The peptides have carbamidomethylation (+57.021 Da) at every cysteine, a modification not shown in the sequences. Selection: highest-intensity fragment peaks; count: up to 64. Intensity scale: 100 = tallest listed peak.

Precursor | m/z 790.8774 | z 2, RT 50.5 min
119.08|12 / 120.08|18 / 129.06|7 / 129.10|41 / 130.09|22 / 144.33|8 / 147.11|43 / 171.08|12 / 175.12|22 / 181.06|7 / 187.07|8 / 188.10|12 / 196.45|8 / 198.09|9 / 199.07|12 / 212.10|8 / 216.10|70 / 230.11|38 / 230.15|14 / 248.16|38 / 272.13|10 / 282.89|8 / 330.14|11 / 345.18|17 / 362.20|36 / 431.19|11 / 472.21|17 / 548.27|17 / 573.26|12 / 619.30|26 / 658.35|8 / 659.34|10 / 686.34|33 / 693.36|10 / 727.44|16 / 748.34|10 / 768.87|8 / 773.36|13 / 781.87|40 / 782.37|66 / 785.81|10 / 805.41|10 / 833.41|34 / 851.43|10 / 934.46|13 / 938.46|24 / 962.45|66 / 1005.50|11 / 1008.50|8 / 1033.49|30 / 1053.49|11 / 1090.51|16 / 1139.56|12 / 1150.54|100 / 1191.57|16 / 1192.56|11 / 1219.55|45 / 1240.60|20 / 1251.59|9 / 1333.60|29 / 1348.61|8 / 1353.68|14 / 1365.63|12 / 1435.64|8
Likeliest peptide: RDAETLFEAGENTK
Certainty: confident, 99%
Next best: -
Elemental formula: C66H105N19O26
Monoisotopic mass: 1579.7478 Da
Mass error: -4.8 ppm
Cleavages seen: 11 of 13
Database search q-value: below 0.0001
Taxon: Sparus aurata
Observed mass: 1579.740 Da
Stretches of unproven order: R1-D2, A3-E4
Peak assignments: 120.08 is Imm-F | 129.06 is internal AG | 129.10 is y1-18 | 130.09 is y1-17 | 147.11 is y1 | 187.07 is internal DA | 188.10 is internal NT-28 | 198.09 is internal NT-18 | 216.10 is internal NT | 230.15 is y2-18 | 248.16 is y2 | 272.13 is b2 | 345.18 is y3-17 | 362.20 is y3 | 472.21 is b4 | 548.27 is y5 | 573.26 is b5 | 619.30 is y6 | 658.35 is a6 | 686.34 is b6 | 748.34 is y7 | 781.87 is precursor-18(2+) | 782.37 is precursor-17(2+) | 805.41 is a7 | 833.41 is b7 | 934.46 is a8 | 962.45 is b8 | 1005.50 is a9 | 1008.50 is y9 | 1033.49 is b9 | 1090.51 is b10 | 1219.55 is b11 | 1333.60 is b12

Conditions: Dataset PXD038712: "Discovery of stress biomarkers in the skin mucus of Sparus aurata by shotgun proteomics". Species: Sparus aurata. Conditions of this sample: material: skin mucus; treatment: hypoxia. The proteins were cleaved with trypsin. Instrument: Q Exactive.